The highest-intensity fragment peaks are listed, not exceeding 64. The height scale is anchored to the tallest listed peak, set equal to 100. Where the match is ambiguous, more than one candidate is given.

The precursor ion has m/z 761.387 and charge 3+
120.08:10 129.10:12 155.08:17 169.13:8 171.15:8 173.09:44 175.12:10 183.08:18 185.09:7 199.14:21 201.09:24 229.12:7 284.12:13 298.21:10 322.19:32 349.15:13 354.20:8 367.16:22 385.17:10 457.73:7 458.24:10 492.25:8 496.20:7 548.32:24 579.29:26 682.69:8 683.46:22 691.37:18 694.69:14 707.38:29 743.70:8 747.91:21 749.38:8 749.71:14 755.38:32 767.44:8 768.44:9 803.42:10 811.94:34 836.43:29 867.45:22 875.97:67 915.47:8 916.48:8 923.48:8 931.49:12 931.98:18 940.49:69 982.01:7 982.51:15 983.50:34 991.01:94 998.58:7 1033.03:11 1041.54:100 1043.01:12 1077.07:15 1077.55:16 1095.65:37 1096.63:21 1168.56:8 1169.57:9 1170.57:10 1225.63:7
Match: EATTEQQLRELFEKQEFR
How sure: confident
Close rivals: none close
Modifications: none | Elemental formula: C99H156N28O34 | Matched intensity: 69% | Backbone bonds with an ion: 14 of 17 | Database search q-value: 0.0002 | Protein: Betaine--homocysteine S-methyltransferase 1 (BHMT, A0A0N8EUD2) | Position in protein: 495-512 | Taxon: Heterocephalus glaber | Observed mass: 2281.139 Da | Order taken from the database: E1-A2, E10-L11, Q15-E16
Peak labels:
y1+ 175.12
y2+ 322.19
y4+ 579.29
y5+ 707.38
y5++ 354.20
y6+ 836.43
y7+ 983.50
y7++ 492.25
y9+ 1225.63
y10++ 691.37
y11++ 747.91
y12++ 811.94
y13++ 875.97
y14++ 940.49
y15++ 991.01
y16++ 1041.54
y16+++ 694.69
b2+ 201.09
y12-NH3++ 803.42
y13-NH3++ 867.45
y14-H2O++ 931.49
y14-NH3++ 931.98
y15-H2O++ 982.01
y15-NH3++ 982.51
y16-NH3++ 1033.03
b2-H2O+ 183.08
b3-H2O+ 284.12
b4-H2O+ 385.17
b10-H2O+ 1168.56
a2+ 173.09
prec-H2O+++ 755.38
F immonium 120.08
b10-H2O+ M+1 1169.57
b10-H2O+ M+2 1170.57

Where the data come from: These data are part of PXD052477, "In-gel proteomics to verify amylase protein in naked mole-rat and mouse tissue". The study covers Mus musculus and Heterocephalus glaber. Protein digestion was performed with trypsin. Acquisition details: instrument Orbitrap Exploris 480, fragmentation HCD.